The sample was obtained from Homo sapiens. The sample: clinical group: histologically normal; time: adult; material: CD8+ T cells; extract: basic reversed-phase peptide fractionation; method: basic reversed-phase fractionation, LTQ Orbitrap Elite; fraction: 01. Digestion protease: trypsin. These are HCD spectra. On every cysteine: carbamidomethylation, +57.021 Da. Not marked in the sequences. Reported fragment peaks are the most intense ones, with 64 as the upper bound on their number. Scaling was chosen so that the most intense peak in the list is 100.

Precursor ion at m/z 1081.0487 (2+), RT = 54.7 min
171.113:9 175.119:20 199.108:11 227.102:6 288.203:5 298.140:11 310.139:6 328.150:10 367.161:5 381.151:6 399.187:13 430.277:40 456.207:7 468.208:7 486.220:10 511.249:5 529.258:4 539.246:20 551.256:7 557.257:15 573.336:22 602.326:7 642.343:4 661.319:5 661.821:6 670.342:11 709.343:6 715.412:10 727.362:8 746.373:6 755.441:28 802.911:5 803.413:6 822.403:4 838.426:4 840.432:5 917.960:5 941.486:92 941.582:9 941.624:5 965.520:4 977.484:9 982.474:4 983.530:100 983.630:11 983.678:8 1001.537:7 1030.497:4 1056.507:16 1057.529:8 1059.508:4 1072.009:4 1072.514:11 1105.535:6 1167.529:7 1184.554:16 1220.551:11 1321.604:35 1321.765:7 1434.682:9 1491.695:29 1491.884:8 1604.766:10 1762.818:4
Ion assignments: 171.113 a2, 175.119 y1, 199.108 b2, 288.203 y2, 298.140 int. PEA, 310.139 b3-H2O, 328.150 b3, 381.151 int. HQD, 399.187 b4, 430.277 y4, 456.207 int. PEASA, 468.208 b5-H2O, 486.220 b5, 529.258 a6, 539.246 b6-H2O, 557.257 b6, 602.326 y6, 642.343 a7, 670.342 b7, 715.412 y7, 727.362 b8
Proposed peptide: TPEASAIGLHQDPELGDAALR
Confidence: confident, 99%
Modified residues: none
Molecular formula: C92H149N27O33
Theoretical neutral mass: 2160.0811 Da
Precursor mass error: +0.8 ppm
Explained intensity: 29%
Cleavages seen: 12 of 20
Protein's organism: Homo sapiens